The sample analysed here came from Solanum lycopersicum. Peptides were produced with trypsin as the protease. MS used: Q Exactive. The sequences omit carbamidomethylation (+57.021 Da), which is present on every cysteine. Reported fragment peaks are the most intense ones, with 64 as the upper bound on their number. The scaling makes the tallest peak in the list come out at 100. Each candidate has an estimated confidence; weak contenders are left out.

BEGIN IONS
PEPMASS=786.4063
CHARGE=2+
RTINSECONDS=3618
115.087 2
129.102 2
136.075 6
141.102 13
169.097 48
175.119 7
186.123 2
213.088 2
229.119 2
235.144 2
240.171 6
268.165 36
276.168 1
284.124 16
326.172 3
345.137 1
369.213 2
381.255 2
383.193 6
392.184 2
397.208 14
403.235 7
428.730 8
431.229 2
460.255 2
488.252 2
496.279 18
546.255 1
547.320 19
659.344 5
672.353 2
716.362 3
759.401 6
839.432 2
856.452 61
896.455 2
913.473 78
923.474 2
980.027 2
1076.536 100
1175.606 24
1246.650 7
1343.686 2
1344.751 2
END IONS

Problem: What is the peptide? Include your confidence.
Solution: LDPAVYGPPDSAITR [0.99]

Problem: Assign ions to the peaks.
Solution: 136.08 imm. Y, 141.10 int(PA-CO), 169.10 int(PA), 175.12 y1, 213.09 int(DP), 229.12 b2, 268.17 int(PAV), 276.17 y2, 284.12 int(DPA), 326.17 b3, 369.21 a4, 383.19 int(DPAV), 397.21 b4, 428.73 y8 2+, 431.23 int(PAVY), 488.25 int(PAVYG), 496.28 b5, 547.32 y5, 659.34 b6, 672.35 y13 2+, 716.36 b7, 759.40 y7, 839.43 y8-NH3, 856.45 y8, 896.46 y9-NH3, 913.47 y9, 1076.54 y10, 1175.61 y11, 1246.65 y12, 1343.69 y13

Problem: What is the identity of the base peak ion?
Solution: That's y10 at m/z 1076.536, in other words the last 10 residues (YGPPDSAITR), charge 1+.